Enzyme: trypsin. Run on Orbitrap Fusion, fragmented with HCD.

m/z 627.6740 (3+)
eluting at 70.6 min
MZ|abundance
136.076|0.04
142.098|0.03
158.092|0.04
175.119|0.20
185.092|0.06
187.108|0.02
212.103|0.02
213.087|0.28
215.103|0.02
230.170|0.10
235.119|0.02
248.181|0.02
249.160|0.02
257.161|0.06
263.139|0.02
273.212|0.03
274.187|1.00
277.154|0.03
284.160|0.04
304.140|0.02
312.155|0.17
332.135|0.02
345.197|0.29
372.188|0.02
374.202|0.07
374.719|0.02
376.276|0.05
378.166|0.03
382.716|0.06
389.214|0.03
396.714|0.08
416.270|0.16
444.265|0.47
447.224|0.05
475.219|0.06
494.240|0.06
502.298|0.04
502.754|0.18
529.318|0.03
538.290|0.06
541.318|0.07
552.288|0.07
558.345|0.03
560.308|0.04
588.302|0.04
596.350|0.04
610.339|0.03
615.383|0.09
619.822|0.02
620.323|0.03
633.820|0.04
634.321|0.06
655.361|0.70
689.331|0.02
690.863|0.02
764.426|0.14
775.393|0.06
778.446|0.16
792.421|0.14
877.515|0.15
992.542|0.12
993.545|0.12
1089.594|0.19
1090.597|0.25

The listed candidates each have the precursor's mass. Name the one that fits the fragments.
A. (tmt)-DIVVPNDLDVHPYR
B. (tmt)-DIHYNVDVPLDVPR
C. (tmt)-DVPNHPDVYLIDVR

C, i.e. (tmt)-DVPNHPDVYLIDVR. In terms of matched b and y ions, the counts are 2 for A, 2 for B and 18 for C.

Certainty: high
Explained peaks: 136.076 [imm Y], 158.092 [y1-NH3], 175.119 [y1], 185.092 [int PD-CO], 187.108 [int DV-CO], 212.103 [int PN], 213.087 [int PD], 215.103 [int DV], 230.170 [tag ion], 235.119 [int HP], 249.160 [int YL-CO], 257.161 [y2-NH3], 263.139 [int VY], 274.187 [y2], 277.154 [int YL], 312.155 [int PDV], 345.197 [b1], 372.188 [y3-NH3], 378.166 [int DVY], 389.214 [y3], 396.714 [b5^2], 416.270 [a2], 444.265 [b2], 475.219 [int PDVY], 494.240 [b7-NH3^2], 502.298 [y4], 502.754 [b7^2], 541.318 [b3], 552.288 [b8^2], 588.302 [int PDVYL], 615.383 [y5], 633.820 [b9^2], 634.321 [b9^2 13C], 655.361 [b4], 764.426 [a5], 775.393 [b5-NH3], 778.446 [y6], 792.421 [b5], 877.515 [y7], 992.542 [y8], 993.545 [y8 13C], 1089.594 [y9], 1090.597 [y9 13C]